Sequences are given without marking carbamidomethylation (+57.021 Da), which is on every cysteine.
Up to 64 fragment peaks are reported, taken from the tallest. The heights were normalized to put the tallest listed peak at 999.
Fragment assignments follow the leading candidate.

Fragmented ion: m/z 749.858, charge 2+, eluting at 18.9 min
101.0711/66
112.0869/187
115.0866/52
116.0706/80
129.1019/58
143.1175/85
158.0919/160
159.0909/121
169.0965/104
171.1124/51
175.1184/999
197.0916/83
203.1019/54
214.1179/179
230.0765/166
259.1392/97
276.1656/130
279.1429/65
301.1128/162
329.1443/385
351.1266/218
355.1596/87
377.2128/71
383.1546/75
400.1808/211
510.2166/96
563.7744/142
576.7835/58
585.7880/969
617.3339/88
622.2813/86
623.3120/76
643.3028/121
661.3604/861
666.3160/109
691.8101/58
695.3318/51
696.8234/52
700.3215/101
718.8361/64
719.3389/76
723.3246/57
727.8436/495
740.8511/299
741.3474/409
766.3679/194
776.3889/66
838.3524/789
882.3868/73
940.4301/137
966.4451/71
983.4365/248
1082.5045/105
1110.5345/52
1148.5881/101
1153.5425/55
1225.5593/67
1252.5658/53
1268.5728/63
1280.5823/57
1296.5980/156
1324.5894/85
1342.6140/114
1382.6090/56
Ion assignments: 175.1184 is y1 +R | 276.1656 is y2 +T | 377.2128 is y3 +T | 661.3604 is y6 +GVQ | 776.3889 is y7 +D | 1148.5881 is y11 | 643.3028 is y12++ +D(+21.98) | 700.3215 is y13++ +N | 214.1179 is b2 +VN | 351.1266 is b3 +D(+21.98) | 622.2813 is b6 +AVT | 723.3246 is b7 +T | 838.3524 is b8 +D | 1324.5894 is b13 | 158.0919 is y1-NH3 | 259.1392 is y2-NH3 | 1268.5728 is y12-NH3 | 1382.6090 is y13-NH3 | 691.8101 is y13-NH3++ | 197.0916 is b2-NH3 | 695.3318 is a7 | 1296.5980 is a13 | 740.8511 is p-H2O++ | 741.3474 is p-NH3++ | 143.1175 is AV-CO internal | 171.1124 is AV internal | 203.1019 is TT internal | 400.1808 is DGVQ internal | 101.0711 is imm(Q) | 112.0869 is imm(R-NH3)
Hits:
* VNDAVTTDGVQTTR and a sodium ion in place of a proton (+21.982 Da), position not fixed by the fragments: fairly high, 90%
Measured neutral mass: 1497.701 Da

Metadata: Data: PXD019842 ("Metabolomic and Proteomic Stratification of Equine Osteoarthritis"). Source species: Equus caballus. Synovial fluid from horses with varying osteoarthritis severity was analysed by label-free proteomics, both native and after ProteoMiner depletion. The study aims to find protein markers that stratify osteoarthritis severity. Experimental condition: material: synovial fluid; extract: ProteoMiner depleted. enzyme=trypsin. Instrument of acquisition: Q Exactive.